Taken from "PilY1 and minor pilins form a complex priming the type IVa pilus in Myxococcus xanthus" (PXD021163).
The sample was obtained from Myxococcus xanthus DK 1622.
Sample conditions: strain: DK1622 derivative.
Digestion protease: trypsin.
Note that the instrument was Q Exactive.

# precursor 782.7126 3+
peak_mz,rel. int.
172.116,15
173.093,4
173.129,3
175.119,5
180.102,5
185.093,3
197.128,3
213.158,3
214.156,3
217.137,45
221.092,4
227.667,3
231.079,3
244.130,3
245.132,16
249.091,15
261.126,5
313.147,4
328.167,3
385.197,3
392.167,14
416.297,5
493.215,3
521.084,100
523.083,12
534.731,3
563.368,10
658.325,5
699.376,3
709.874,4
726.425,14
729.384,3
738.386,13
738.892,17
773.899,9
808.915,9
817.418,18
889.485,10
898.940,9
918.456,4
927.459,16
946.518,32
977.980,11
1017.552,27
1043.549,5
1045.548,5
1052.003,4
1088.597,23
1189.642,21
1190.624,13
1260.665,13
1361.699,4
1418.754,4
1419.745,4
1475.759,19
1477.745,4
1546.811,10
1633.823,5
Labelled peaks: y3 at 416.297, y4 at 563.368, y5 at 726.425, y6 at 889.485, y7 at 946.518, y8 at 1017.552, y9 at 1088.597, y10 at 1189.642, y11 at 1260.665, y12 at 1361.699, y13 at 1418.754, y13^2 at 709.874, y14 at 1475.759, y14^2 at 738.386, y15 at 1546.811, y15^2 at 773.899, y16 at 1633.823, y16^2 at 817.418, y17^2 at 898.940, y18^2 at 927.459, y19^2 at 977.980, b2 at 245.132, b3 at 392.167, b4 at 493.215, y14-18^2 at 729.384, y16-17^2 at 808.915, y18-18^2 at 918.456, b3-64 at 328.167, a2 at 217.137, int. TA at 173.093, int. GY at 221.092, int. M[Oxidation]T-18 at 231.079, int. ATA at 244.130, int. M[Oxidation]T at 249.091, int. LM[Oxidation] at 261.126, y14^2+i at 738.892, y13+i at 1419.745
Putative IDs:
#1 MLM[Oxidation]TGYSAGGTATAAGYYFLRK, 0.75
#2 M[Oxidation]LMTGYSAGGTATAAGYYFLRK, 0.25
Protein: Pectinacetylesterase (MXAN_5485, Q1D145)
Position in protein: 195-216
Organism: Myxococcus xanthus